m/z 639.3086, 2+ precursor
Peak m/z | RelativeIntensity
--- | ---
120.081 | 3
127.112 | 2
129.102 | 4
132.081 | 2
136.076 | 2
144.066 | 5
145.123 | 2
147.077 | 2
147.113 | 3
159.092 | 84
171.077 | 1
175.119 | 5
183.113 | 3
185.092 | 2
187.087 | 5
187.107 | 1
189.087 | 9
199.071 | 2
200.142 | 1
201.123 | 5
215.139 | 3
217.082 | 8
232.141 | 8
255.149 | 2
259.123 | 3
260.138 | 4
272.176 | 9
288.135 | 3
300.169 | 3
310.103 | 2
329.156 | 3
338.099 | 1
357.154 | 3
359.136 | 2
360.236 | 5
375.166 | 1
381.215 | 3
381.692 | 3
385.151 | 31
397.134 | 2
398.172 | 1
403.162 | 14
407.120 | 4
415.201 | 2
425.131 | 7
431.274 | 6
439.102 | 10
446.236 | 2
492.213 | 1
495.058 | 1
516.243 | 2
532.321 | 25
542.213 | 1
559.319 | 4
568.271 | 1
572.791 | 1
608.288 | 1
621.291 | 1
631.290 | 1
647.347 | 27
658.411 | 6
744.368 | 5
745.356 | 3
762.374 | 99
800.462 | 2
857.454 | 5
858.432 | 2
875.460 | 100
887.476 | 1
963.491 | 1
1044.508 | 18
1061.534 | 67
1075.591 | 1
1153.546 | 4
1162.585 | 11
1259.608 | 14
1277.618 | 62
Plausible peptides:
1. DTWLDDTAKGR - 99%
Mods: none; Chemical formula: C54H84N16O20; Precursor mass error: -1.7 ppm; Matched intensity: 82%; Cleavages seen: 10 of 10; Protein match: Cytoplasmic dynein 1 heavy chain 1 (DYNC1H1, Q14204); Taxon: Homo sapiens; Measured neutral mass: 1276.603 Da; Order not shown by the fragments: none
Explained peaks: 159.092 = Imm-W, 175.119 = y1, 189.087 = a2, 199.071 = b2-H2O, 217.082 = b2, 232.141 = y2, 260.138 = int TW-CO, 272.176 = int WL-CO, 288.135 = int TW, 300.169 = int WL, 360.236 = y3, 375.166 = a3, 381.692 = y7(2+), 385.151 = b3-H2O, 403.162 = b3, 415.201 = int WLD, 431.274 = y4, 516.243 = b4, 532.321 = y5, 572.791 = y10-H2O(2+), 647.347 = y6, 744.368 = y7-H2O, 745.356 = y7-NH3, 762.374 = y7, 857.454 = y8-H2O, 858.432 = y8-NH3, 875.460 = y8, 1044.508 = y9-NH3, 1061.534 = y9, 1162.585 = y10, 1277.618 = p

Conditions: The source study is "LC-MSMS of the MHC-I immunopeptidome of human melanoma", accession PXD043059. Source species: Homo sapiens. Conditions of this sample: extract: MHC class I immunoprecipitated peptides. Proteolytic digestion was not part of the sample preparation. Acquired on orbitrap.